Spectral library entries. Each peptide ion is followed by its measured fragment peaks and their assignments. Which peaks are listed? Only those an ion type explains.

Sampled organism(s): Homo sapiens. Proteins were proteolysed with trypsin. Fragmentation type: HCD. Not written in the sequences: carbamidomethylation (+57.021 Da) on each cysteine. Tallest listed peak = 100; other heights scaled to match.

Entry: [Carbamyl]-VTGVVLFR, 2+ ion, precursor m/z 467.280
115.087|100 = a1;72.082|73 = Imm-V;143.081|61 = b1
86.097|44 = Imm-L/I;534.340|40 = y4;129.103|31 = internal GV-CO
791.480|31 = y7;690.428|30 = y6;175.119|26 = y1
283.140|23 = b3-H2O;157.097|20 = internal GV;120.082|18 = Imm-F
435.273|18 = y3;305.160|11 = y2-NH3;226.119|10 = b2-H2O
301.149|9 = b3;633.415|8 = y5;322.186|5 = y2
256.164|5 = internal GVV;74.061|5 = Imm-T;357.211|4 = internal TGVV
Certainty: 0.99

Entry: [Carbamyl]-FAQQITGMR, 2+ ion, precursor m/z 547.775
120.081|100 = Imm-F;705.371|92 = y6;163.087|90 = a1
464.228|85 = y4;191.081|77 = b1;577.312|67 = y5
904.466|60 = y8;833.430|52 = y7;363.181|38 = y3
101.071|34 = Imm-Q;262.118|33 = b2;408.213|31 = y7-H2O²⁺
175.119|23 = y1;200.103|21 = internal AQ;816.403|21 = y7-NH3
328.161|18 = internal AQQ;257.124|15 = internal QQ;390.177|11 = b3
887.436|10 = y8-NH3;518.235|9 = b4;688.344|8 = y6-NH3
Certainty: 0.99

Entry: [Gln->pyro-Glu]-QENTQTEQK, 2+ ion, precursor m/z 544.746
505.261|100 = y4;147.113|54 = y1;456.172|46 = b4
633.320|44 = y5;241.082|42 = b2;275.171|41 = y2
355.125|40 = b3;438.162|38 = b4-H2O;258.145|32 = y2-NH3
734.367|29 = y6;129.102|26 = y1-H2O;616.292|24 = y5-NH3
535.741|23 = p-H2O²⁺;386.203|23 = y3-H2O;404.214|22 = y3
415.704|21 = y7-H2O²⁺;130.086|21 = y1-NH3;213.087|20 = a2
257.161|16 = y2-H2O;416.196|15 = y7-NH3²⁺;216.098|15 = internal NT
188.103|13 = internal NT-CO;428.177|12 = a4;615.310|12 = y5-H2O
566.220|11 = b5-H2O;101.071|11 = Imm-Q;198.087|10 = internal NT-H2O
667.268|9 = b6-H2O;230.113|9 = internal TQ;327.130|9 = a3
Certainty: 0.99

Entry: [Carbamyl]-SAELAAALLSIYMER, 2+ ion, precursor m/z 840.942
331.124|100 = b3;515.245|66 = b5;136.076|64 = Imm-Y
444.208|63 = b4;798.381|62 = y6;586.283|61 = b6
175.119|50 = y1;657.319|49 = b7;911.465|45 = y7
1166.626|40 = y10;1095.586|40 = y9;1024.550|36 = y8
1237.662|34 = y11;184.072|32 = b2-H2O;598.264|25 = y4
104.053|22 = Imm-M;102.055|21 = Imm-E;711.348|17 = y5
243.133|16 = internal EL;201.123|15 = internal LS;770.409|15 = b8
201.087|14 = internal AE;215.139|13 = internal EL-CO;435.202|13 = y3
202.082|13 = b2;304.163|12 = y2
Certainty: 0.90